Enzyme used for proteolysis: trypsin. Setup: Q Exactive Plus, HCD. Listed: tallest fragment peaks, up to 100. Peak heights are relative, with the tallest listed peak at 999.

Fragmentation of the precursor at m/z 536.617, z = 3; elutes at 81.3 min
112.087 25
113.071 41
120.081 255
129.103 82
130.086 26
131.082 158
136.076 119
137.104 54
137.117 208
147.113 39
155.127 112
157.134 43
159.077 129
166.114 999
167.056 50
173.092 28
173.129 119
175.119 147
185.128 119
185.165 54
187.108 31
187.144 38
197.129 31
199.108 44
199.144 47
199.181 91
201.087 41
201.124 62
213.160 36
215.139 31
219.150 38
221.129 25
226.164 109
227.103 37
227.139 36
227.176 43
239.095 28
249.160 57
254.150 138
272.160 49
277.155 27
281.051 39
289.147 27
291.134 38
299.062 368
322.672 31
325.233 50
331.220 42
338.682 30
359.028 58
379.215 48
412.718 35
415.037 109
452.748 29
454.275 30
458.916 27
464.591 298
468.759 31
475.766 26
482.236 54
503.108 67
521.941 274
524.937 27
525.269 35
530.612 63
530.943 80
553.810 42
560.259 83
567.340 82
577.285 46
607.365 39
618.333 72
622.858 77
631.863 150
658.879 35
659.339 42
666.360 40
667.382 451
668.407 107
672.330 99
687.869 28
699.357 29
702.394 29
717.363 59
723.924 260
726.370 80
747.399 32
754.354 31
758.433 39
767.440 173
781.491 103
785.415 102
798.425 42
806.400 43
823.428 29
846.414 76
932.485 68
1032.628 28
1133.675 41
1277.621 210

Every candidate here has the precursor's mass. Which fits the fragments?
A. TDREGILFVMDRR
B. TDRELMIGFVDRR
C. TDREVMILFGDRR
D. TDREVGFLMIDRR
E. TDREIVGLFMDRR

The answer is A, TDREGILFVMDRR. Ion matches (b and y): 15 for A, 7 for B, 7 for C, 8 for D and 9 for E.

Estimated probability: 99%
What each peak is: 112.087 imm(R-NH3) | 120.081 imm(F) | 166.114 y2++ | 175.119 y1 | 289.147 y4++ | 331.220 y2 | 338.682 y5++ | 464.591 y11+++ | 468.759 y7++ | 530.612 p-H2O+++ | 530.943 p-NH3+++ | 553.810 y9++ | 560.259 y4-NH3 | 577.285 y4 | 618.333 y10++ | 672.330 b6 | 687.869 y11-NH3++ | 717.363 b12++ | 785.415 b7 | 806.400 y6-NH3 | 823.428 y6 | 932.485 b8 | 1277.621 b11